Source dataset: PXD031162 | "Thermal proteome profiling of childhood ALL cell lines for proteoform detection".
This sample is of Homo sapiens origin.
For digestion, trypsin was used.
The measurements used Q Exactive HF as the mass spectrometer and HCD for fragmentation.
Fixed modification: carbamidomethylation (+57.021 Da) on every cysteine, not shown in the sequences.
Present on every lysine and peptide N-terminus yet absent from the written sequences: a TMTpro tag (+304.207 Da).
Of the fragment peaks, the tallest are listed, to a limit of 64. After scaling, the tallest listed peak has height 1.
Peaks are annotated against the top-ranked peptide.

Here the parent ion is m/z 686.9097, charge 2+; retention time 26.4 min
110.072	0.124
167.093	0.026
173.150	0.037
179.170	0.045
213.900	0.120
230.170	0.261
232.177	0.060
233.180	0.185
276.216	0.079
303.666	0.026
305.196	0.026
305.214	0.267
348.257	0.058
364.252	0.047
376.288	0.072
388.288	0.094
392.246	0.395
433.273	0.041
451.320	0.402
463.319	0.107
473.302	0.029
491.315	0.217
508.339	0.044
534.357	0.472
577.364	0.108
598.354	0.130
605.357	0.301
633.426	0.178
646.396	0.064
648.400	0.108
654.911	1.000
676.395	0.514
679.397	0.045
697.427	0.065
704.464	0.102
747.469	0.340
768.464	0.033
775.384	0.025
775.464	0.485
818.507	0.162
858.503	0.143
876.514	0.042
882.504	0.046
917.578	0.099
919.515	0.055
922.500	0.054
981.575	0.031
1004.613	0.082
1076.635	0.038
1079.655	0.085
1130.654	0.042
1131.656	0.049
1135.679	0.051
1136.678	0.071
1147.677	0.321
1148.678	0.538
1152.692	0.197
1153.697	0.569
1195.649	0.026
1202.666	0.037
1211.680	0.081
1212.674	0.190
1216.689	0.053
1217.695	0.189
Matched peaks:
  451.320 y1 +K
  598.354 y2 +M[Oxidation]
  697.427 y3 +V
  768.464 y4 +A
  882.504 y5 +N
  981.575 y6 +V
  392.246 b1 +S
  491.315 b2 +V
  605.357 b3 +N
  676.395 b4 +A
  775.464 b5 +V
  922.500 b6 +M[Oxidation]
  534.357 y2-CH4SO
  633.426 y3-CH4SO
  704.464 y4-CH4SO
  818.507 y5-CH4SO
  917.578 y6-CH4SO
  473.302 b2-H2O
  858.503 b6-CH4SO
  364.252 a1
  463.319 a2
  577.364 a3
  648.400 a4
  747.469 a5
  654.911 prec-CH4SO 2+
  305.214 cleaved tag
Possible peptides:
- SVNAVM[Oxidation]K | 0.99
Formula: C47[13C]14H107N11[15N]4O17S
Backbone bonds with an ion: 6 of 6
From protein: T-complex protein 1 subunit delta (CCT4, P50991)
Peptide ends: one end was not made by the enzyme
Stretches of unproven order: none